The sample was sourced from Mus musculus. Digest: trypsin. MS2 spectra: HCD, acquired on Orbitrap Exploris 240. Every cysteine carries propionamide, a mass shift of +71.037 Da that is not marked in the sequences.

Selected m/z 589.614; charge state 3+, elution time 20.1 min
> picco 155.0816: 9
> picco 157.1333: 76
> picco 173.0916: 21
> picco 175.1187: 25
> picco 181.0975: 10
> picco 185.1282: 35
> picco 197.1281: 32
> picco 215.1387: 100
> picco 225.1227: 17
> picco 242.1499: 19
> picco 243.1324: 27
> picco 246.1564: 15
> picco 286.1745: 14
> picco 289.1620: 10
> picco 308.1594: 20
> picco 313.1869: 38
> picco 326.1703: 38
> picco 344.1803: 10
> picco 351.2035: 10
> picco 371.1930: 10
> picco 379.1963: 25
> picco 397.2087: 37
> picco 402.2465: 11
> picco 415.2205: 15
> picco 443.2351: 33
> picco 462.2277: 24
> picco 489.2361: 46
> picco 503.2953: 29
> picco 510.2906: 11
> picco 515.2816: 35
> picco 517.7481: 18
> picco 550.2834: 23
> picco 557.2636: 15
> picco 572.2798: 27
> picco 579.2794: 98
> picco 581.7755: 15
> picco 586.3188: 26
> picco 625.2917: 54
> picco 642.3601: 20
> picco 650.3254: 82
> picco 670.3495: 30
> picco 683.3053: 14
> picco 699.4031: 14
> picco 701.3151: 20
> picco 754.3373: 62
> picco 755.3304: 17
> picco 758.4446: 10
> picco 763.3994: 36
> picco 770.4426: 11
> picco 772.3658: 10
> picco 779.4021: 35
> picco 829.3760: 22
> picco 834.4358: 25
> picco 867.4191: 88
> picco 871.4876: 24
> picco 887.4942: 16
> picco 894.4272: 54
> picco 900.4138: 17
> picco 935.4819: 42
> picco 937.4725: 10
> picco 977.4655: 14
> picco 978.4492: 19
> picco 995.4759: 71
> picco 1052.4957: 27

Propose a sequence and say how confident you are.
GPSSPEQLAAGAEEGGGPR
Probability correct: 0.99
Alternative assignments: none in contention

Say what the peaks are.
155.0816 b2; 175.1187 y1; 313.1869 internal QLA; 371.1930 internal EQL; 443.2351 y5; 572.2798 y6; 683.3053 b7; 701.3151 y7; 754.3373 y8-H2O; 755.3304 y8-NH3; 772.3658 y8; 829.3760 y9; 867.4191 b9; 900.4138 y10; 977.4655 b11-H2O; 978.4492 b11-NH3; 995.4759 b11

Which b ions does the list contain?
b2, b7, b9 and b11.

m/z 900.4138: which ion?
m/z 900.4138 is due to y10, that is, the last 10 residues (AGAEEGGGPR), charge 1+.